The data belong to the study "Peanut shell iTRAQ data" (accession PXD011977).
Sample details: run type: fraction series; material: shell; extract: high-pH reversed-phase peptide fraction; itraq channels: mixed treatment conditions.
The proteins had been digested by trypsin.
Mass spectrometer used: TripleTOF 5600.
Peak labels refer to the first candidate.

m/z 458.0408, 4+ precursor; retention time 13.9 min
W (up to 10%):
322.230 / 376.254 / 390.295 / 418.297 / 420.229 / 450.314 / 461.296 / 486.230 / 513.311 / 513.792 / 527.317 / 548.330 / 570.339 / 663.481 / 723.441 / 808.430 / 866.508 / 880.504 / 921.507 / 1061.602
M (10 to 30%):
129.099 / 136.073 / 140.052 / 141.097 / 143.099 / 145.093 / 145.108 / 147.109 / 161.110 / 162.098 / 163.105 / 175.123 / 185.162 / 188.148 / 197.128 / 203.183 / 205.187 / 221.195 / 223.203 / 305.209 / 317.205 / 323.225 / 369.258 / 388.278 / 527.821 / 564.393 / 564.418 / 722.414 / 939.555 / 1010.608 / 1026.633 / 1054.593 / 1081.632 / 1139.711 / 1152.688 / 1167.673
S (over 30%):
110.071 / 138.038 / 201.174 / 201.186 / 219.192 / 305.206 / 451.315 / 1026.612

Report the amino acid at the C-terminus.
K, that is, lysine.

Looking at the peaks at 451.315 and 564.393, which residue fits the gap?
Measured gap 113.078 versus residue mass 113.084: a match to leucine or isoleucine (L/I).

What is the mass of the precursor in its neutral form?
A neutral mass of 1828.134 Da follows from (m/z − 1.00728) × 4.

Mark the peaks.
305.209 -> whole tag, 369.258 -> b1 2+, 451.315 -> y1, 564.393 -> y2, 939.555 -> b3, 1010.608 -> b4, 1081.632 -> b5, 1152.688 -> b6

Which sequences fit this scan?
[+304.2054]-K[+304.2054]SDAAALLK[+304.2054]
P(correct): 90%

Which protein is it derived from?
TATA element modulatory factor 1 TATA binding domain-containing protein (Ahy_A07g037330, A0A445CIF7), residues 447 to 455 (other genes whose proteins hold it: 2).

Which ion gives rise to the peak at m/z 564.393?
m/z 564.393 corresponds to y2, i.e. the last 2 residues (LK), charge 1+.

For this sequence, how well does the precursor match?
Calculated m/z 458.0460 implies an error of -11.4 ppm.

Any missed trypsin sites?
1 altogether: after K1.